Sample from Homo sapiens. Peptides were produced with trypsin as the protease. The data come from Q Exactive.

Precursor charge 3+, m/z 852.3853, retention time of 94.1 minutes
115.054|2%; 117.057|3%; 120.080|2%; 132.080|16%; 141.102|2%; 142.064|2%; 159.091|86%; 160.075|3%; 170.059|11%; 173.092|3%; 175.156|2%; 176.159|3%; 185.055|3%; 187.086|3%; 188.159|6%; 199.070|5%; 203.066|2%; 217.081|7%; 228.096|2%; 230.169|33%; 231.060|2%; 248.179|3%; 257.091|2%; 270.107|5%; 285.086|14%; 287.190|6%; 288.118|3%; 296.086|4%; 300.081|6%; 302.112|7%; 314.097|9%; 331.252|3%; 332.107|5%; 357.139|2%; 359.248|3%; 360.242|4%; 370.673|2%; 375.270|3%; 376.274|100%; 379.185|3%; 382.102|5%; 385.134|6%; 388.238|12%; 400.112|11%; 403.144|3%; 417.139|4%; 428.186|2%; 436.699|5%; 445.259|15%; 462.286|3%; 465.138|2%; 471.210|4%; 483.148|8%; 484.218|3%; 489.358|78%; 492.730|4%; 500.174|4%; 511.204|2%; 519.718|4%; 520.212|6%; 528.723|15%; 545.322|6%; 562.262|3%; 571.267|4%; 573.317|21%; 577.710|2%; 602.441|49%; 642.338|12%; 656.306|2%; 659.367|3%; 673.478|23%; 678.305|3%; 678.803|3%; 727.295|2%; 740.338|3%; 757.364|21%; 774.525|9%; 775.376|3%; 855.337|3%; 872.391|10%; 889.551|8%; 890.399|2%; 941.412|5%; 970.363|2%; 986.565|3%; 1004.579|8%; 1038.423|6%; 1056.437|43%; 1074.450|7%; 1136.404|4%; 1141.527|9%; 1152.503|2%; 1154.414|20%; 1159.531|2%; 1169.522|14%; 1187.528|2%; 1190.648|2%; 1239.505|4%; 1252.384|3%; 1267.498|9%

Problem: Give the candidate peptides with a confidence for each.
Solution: [TMT6plex]-GTGQS[Phospho]DDS[Phospho]DIWDDTALIK[TMT6plex]
Match confidence: 99%
Close rivals: none

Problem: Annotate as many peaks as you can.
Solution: y(1) (376.274), imm(W) (159.091), y(2) (489.358), y(3) (602.441), tag ion (230.169), y(4) (673.478), b(6)-H3PO4 (757.364), b(4) (573.317), b(9)-H3PO4 (1154.414), b(3) (445.259), b(2) (388.238), b(5)-H3PO4 (642.338), b(7)-H3PO4 (872.391), int. DDT-H2O (314.097), b(10)-H3PO4 (1267.498), y(5) (774.525), y(6) (889.551), y(7) (1004.579), int. WD (302.112), int. DT (217.081), a(4) (545.322), b(1) (287.190), int. DT-H2O (199.070), int. DTA-H2O (270.107), int. DDT (332.107), int. WDD (417.139), a(2) (360.242), int. DDTA (403.144), int. DTA (288.118), b(6) (855.337), int. TA (173.092), y(1)-NH3 (359.248), b(9) (1252.384), y(7)-H2O (986.565), b(7) (970.363), int. DD (231.060), y(8) (1190.648), int. DD-CO (203.066)